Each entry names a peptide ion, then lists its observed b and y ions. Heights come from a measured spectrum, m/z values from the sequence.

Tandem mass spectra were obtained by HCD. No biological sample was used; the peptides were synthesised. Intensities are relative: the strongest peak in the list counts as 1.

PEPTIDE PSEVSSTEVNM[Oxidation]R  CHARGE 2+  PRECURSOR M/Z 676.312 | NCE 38
175.119: 0.19 (y1)
185.092: 0.56 (b2)
314.135: 1.00 (b3)
413.203: 0.22 (b4)
436.197: 0.09 (y3)
535.266: 0.19 (y4)
664.308: 0.13 (y5)
765.356: 0.14 (y6)
852.388: 0.24 (y7)
939.420: 0.64 (y8)
1038.488: 0.18 (y9)
1167.531: 0.10 (y10)
1254.563: 0.13 (y11)

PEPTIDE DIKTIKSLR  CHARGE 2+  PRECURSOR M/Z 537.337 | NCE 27
175.119: 0.28 (y1)
229.118: 0.06 (b2)
288.203: 0.01 (y2)
359.235: 0.05 (y6 2+)
375.235: 0.11 (y3)
423.282: 1.00 (y7 2+)
458.261: 0.09 (b4)
479.824: 0.96 (y8 2+)
503.330: 0.21 (y4)
571.345: 0.03 (b5)
616.414: 0.22 (y5)
699.440: 0.04 (b6)
717.462: 0.50 (y6)
845.557: 0.12 (y7)
899.556: 0.02 (b8)

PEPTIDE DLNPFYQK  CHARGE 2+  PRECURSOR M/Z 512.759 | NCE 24
147.113: 0.08 (y1)
229.118: 0.43 (b2)
275.171: 0.04 (y2)
341.682: 0.10 (y5 2+)
343.161: 0.17 (b3)
398.703: 0.21 (y6 2+)
438.235: 0.08 (y3)
455.245: 0.01 (y7 2+)
585.303: 0.05 (y4)
587.282: 0.01 (b5)
682.356: 1.00 (y5)
796.399: 0.53 (y6)

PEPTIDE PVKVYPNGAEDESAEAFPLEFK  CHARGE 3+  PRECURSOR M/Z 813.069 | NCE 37
147.113: 0.13 (y1)
197.128: 0.23 (b2)
294.181: 0.32 (y2)
317.184: 0.03 (y5 2+)
325.223: 0.19 (b3)
423.224: 0.19 (y3)
424.292: 0.23 (b4)
536.308: 0.09 (y4)
585.793: 0.05 (b11 2+)
587.355: 0.17 (b5)
633.361: 1.00 (y5)
780.429: 0.27 (y6)
851.466: 0.17 (y7)
926.509: 0.06 (b9)
980.509: 0.13 (y8)
1051.546: 0.08 (y9)
1055.552: 0.04 (b10)
1138.578: 0.08 (y10)